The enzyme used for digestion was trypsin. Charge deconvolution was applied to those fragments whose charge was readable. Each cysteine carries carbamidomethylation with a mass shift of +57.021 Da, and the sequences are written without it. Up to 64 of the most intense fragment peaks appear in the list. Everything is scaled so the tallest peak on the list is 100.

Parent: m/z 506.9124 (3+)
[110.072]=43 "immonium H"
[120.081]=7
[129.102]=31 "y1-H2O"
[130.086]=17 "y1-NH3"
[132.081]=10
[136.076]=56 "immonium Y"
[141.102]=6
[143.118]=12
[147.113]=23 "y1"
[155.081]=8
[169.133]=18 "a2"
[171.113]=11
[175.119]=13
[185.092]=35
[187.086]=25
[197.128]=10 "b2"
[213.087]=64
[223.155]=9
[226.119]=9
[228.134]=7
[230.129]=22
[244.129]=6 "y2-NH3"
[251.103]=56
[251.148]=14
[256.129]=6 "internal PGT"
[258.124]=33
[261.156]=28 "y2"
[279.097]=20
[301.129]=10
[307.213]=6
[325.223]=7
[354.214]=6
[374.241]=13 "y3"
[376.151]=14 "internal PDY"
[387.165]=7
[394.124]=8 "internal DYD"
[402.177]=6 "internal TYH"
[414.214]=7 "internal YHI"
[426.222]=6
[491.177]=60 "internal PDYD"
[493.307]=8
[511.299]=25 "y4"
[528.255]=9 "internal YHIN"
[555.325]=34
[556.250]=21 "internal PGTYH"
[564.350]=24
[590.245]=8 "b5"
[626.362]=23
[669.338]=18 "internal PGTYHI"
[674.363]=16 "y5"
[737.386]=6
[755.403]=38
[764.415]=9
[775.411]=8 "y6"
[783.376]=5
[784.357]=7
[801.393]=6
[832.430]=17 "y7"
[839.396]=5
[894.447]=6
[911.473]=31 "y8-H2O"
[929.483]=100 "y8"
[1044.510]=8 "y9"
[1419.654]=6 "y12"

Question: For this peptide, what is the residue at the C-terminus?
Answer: Lysine, written K.

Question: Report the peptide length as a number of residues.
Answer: 13 residues in total.

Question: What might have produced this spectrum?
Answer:
1) VPDYDPGTYHINK (confidence 99%)

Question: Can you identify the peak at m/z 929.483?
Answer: Assignment for m/z 929.483: y8, i.e. the last 8 residues (PGTYHINK), charge 1+.